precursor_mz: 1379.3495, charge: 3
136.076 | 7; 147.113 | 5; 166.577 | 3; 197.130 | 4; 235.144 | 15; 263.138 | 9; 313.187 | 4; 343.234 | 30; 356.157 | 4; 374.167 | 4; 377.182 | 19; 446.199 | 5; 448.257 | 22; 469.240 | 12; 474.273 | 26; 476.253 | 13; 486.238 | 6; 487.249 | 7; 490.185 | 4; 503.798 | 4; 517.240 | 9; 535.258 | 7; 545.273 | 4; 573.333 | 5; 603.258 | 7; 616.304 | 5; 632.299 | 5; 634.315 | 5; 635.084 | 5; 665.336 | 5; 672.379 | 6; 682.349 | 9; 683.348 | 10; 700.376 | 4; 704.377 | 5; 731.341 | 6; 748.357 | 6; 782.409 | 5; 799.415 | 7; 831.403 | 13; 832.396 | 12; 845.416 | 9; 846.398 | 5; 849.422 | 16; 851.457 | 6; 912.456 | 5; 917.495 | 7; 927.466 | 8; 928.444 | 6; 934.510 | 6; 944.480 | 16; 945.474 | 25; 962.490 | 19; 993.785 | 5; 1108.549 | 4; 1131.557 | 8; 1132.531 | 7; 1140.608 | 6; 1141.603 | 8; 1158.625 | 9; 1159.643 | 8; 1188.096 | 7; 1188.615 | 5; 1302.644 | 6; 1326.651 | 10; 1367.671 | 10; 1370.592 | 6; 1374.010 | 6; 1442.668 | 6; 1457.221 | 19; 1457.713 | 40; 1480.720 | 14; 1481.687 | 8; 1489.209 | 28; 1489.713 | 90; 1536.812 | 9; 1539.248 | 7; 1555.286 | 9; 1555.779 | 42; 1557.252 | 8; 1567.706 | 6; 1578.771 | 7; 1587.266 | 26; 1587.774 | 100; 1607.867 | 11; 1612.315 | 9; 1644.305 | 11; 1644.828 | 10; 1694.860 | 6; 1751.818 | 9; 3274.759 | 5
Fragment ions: 147.113 -> y1+ +K; 343.234 -> y3+ +PV; 474.273 -> y4+ +M; 573.333 -> y5+ +V; 704.377 -> y6+ +M; 851.457 -> y7+ +F; 1108.549 -> y9+ +QE; 1326.651 -> y11+ +AF; 1536.812 -> y13+ +PI; 1131.557 -> y21++; 1188.096 -> y22++ +I; 1367.671 -> y25++ +MN[Deamidated]I; 1489.713 -> y27++ +PM[Oxidation]; 1539.248 -> y28++ +V; 1587.774 -> y29++ +P; 1644.305 -> y30++ +L; 1751.818 -> y32++ +NT; 263.138 -> b2+ +YV; 377.182 -> b4+ +GG; 476.253 -> b5+ +V; 634.315 -> b7+ +SA; 748.357 -> b8+ +N; 849.422 -> b9+ +T; 962.490 -> b10+ +L; 1158.625 -> b12+ +PV; 1578.771 -> b31++; 1480.720 -> y27-H2O++; 1612.315 -> y30-CH4SO++; 545.273 -> b6-H2O+; 616.304 -> b7-H2O+; 731.341 -> b8-NH3+; 831.403 -> b9-H2O+; 832.396 -> b9-NH3+; 944.480 -> b10-H2O+; 945.474 -> b10-NH3+; 1140.608 -> b12-H2O+; 1141.603 -> b12-NH3+; 235.144 -> a2+; 448.257 -> a5+; 197.130 -> internal PV; 313.187 -> internal VGGV; 374.167 -> internal SANT; 136.076 -> imm(Y)
Interpretation: YVGGVSANTLPVPM[Oxidation]MN[Deamidated]IINGGSHSDAPIAFQEFMVMPVK
Confidence: low, 40%
Runners-up: YVGGVSANTLPVPM[Oxidation]MNIIN[Deamidated]GGSHSDAPIAFQEFMVMPVK - very low, 20%; YVGGVSANTLPVPMM[Oxidation]N[Deamidated]IINGGSHSDAPIAFQEFMVMPVK - very low, 15%; YVGGVSANTLPVPM[Oxidation]MNIINGGSHSDAPIAFQEFMVMPVK at M+1 - very low, 10%; something else - very low, 15%
Taxon: Cellulophaga lytica | Neutral mass: 4135.027 Da

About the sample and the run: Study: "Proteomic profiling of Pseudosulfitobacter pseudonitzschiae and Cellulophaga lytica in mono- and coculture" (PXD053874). The study's record names Cellulophaga lytica and Pseudosulfitobacter pseudonitzschiae. Sample details: material: cells from agar colonies; medium: RMAR agar (1.2% agar). Protease: trypsin. Data were collected with HCD fragmentation on Orbitrap Exploris 480.